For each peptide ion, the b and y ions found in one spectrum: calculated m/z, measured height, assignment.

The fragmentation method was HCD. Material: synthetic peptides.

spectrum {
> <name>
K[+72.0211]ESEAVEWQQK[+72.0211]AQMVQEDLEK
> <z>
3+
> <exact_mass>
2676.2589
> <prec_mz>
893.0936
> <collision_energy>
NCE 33
    147.113/22 = y1
    276.155/17 = y2
    330.166/47 = b2
    389.239/18 = y3
    417.198/20 = b3
    423.198/4 = b7++
    504.266/33 = y4
    516.238/15 = b8++
    546.241/13 = b4
    617.278/30 = b5
    633.309/36 = y5
    716.346/38 = b6
    744.354/37 = b11++
    761.368/61 = y6
    823.906/4 = y13++
    845.389/45 = b7
    860.436/67 = y7
    991.477/59 = y8
    1031.468/16 = b8
    1119.535/50 = y9
    1159.527/15 = b9
    1190.572/100 = y10
    1287.585/18 = b10
    1390.688/35 = y11
    1518.747/15 = y12
}

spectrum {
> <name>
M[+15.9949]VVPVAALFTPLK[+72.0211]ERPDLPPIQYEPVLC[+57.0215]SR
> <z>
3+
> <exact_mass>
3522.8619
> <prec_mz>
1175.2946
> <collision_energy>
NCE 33
    175.119/20 = y1
    247.111/77 = b2
    346.180/100 = b3
    729.874/16 = y12++
}

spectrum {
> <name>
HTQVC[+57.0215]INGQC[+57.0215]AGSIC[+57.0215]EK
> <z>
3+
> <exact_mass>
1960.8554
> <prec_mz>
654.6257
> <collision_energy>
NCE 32
    147.113/100 = y1
    239.114/31 = b2
    347.165/5 = y6++
    367.172/2 = b3
    427.203/30 = b7++
    436.186/44 = y3
    455.714/4 = b8++
    466.241/61 = b4
    549.270/60 = y4
    555.239/27 = y10++
    599.758/15 = b10++
    626.271/41 = b5
    636.302/19 = y5
    693.324/64 = y6
    739.356/47 = b6
    764.361/24 = y7
    853.398/3 = b7
    910.420/18 = b8
    924.391/33 = y8
    1109.471/4 = y10
    1223.514/3 = y11
}

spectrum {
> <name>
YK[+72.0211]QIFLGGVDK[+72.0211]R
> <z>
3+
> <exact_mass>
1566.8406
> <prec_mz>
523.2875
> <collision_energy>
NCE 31
    175.119/53 = y1
    245.635/1 = y3++
    295.169/10 = y4++
    323.680/4 = y5++
    352.190/5 = y6++
    364.187/22 = b2
    375.235/58 = y2
    376.703/3 = b5++
    408.732/1 = y7++
    433.245/4 = b6++
    461.755/1 = b7++
    490.262/42 = y3
    490.266/42 = b8++
    492.245/38 = b3
    539.800/1 = b9++
    589.330/18 = y4
    605.329/39 = b4
    646.352/31 = y5
    703.373/100 = y6
    752.398/17 = b5
    816.457/22 = y7
    865.482/3 = b6
    922.503/1 = b7
    963.526/1 = y8
    979.525/3 = b8
}

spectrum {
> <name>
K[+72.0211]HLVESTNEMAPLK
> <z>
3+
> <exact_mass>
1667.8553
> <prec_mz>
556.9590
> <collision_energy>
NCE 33
    147.113/33 = y1
    260.197/13 = y2
    275.671/1 = b4++
    338.182/69 = b2
    340.192/6 = b5++
    357.250/100 = y3
    383.708/4 = b6++
    428.287/55 = y4
    451.266/59 = b3
    452.234/1 = y8++
    550.335/48 = b4
    555.775/5 = b9++
    559.327/41 = y5
    679.377/47 = b5
    688.370/28 = y6
    705.340/11 = b12++
    766.409/16 = b6
    802.413/31 = y7
    867.457/5 = b7
    903.460/3 = y8
    981.500/8 = b8
    990.492/3 = y9
    1110.543/7 = b9
}

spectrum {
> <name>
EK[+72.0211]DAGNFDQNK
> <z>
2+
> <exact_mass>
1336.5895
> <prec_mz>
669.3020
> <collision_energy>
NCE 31
    147.113/79 = y1
    261.156/35 = y2
    330.166/28 = b2
    344.151/23 = b6++
    389.214/36 = y3
    445.193/11 = b3
    475.199/2 = b8++
    504.241/44 = y4
    573.251/6 = b5
    604.781/4 = y10++
    687.294/2 = b6
    765.353/16 = y6
    822.374/61 = y7
    834.363/1 = b7
    893.411/54 = y8
    949.390/1 = b8
    1008.438/100 = y9
    1208.554/1 = y10
}

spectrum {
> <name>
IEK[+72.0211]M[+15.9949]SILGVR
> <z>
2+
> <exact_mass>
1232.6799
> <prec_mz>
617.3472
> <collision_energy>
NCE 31
    175.119/100 = y1
    243.134/48 = b2
    274.187/2 = y2
    331.209/82 = y3
    339.162/3 = b5++
    396.226/4 = y7++
    443.250/40 = b3
    444.293/92 = y4
    496.284/29 = y8++
    557.377/16 = y5
    560.805/12 = y9++
    590.285/12 = b4
    644.409/72 = y6
    790.401/1 = b6
    791.444/58 = y7
    903.486/1 = b7
    991.560/38 = y8
    1120.603/14 = y9
}

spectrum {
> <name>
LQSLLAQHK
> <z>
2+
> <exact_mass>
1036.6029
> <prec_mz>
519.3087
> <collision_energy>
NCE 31
    147.113/30 = y1
    242.150/66 = b2
    284.172/44 = y2
    298.679/3 = y5++
    329.182/15 = b3
    412.230/10 = y3
    442.266/1 = b4
    462.767/31 = y8++
    483.267/18 = y4
    596.352/27 = y5
    626.387/2 = b6
    709.436/29 = y6
    754.446/1 = b7
    796.468/100 = y7
    924.526/35 = y8
}

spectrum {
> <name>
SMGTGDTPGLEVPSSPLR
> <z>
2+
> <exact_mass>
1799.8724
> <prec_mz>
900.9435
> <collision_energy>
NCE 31
    175.119/8 = y1
    219.080/10 = b2
    276.101/4 = b3
    377.149/6 = b4
    385.256/9 = y3
    434.170/1 = b5
    472.288/3 = y4
    499.287/1 = y9++
    549.197/2 = b6
    559.320/5 = y5
    576.325/5 = y11++
    626.848/2 = y12++
    650.245/9 = b7
    656.373/91 = y6
    712.873/1 = y14++
    747.298/1 = b8
    755.441/25 = y7
    763.396/1 = y15++
    791.907/1 = y16++
    884.484/28 = y8
    917.403/1 = b10
    997.568/7 = y9
    1046.446/2 = b11
    1054.589/11 = y10
    1145.514/4 = b12
    1151.642/100 = y11
    1252.690/11 = y12
    1367.717/6 = y13
    1424.738/13 = y14
    1525.786/2 = y15
    1582.807/5 = y16
}

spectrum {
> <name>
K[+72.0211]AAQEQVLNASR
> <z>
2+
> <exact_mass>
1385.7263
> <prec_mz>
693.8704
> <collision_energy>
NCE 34
    175.119/100 = y1
    262.151/6 = y2
    272.160/33 = b2
    333.188/19 = y3
    343.198/43 = b3
    447.231/19 = y4
    471.256/4 = b4
    560.315/24 = y5
    600.299/3 = b5
    659.383/13 = y6
    787.442/18 = y7
    916.485/22 = y8
    1044.543/13 = y9
    1115.580/22 = y10
    1186.617/14 = y11
}